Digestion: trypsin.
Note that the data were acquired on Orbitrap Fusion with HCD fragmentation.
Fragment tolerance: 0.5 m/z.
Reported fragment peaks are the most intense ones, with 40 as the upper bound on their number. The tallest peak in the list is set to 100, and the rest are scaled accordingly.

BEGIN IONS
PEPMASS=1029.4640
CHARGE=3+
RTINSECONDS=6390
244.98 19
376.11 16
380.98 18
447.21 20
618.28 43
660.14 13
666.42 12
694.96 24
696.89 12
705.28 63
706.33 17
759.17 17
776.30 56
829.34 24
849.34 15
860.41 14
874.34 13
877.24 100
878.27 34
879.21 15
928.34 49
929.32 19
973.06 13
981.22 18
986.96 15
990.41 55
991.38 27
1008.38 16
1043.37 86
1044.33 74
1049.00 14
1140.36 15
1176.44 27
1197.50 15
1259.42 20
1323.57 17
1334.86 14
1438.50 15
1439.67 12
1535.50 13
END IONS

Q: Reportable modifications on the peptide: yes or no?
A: Yes, the peptide has oxidation on M11 and oxidation on M16.

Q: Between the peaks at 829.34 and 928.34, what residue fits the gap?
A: It works out to 99.00, which fits valine (V) (residue mass 99.07).

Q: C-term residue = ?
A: Residue: lysine (K).

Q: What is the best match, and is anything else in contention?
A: HGWIGDYVDPM(+15.99)TFLDM(+15.99)WITASGNNDAK
Confidence in the match: 0.99

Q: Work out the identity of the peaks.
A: 380.98 (b(3)); 447.21 (y(4)); 618.28 (y(6)); 694.96 (b(12) 2+); 705.28 (y(7)); 706.33 (y(7) 13C); 759.17 (y(8)-NH3 or b(13)-H2O 2+); 776.30 (y(8)); 829.34 (b(7)); 877.24 (y(9)); 878.27 (y(9) 13C); 928.34 (b(8)); 929.32 (b(8) 13C); 990.41 (y(10)); 991.38 (y(10) 13C); 1043.37 (b(9)); 1049.00 (b(17) 2+); 1140.36 (b(10)); 1176.44 (y(11)); 1259.42 (y(22)-H2O 2+ or a(11)); 1323.57 (y(12)); 1438.50 (y(13)); 1439.67 (y(13) 13C); 1535.50 (b(13))

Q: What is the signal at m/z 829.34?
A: The signal at m/z 829.34 corresponds to b(7), namely the first 7 residues (HGWIGDY), charge 1+.

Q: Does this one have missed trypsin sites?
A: Count: 0.

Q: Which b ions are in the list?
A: b3, b7, b8, b9, b10, b12, b13 and b17.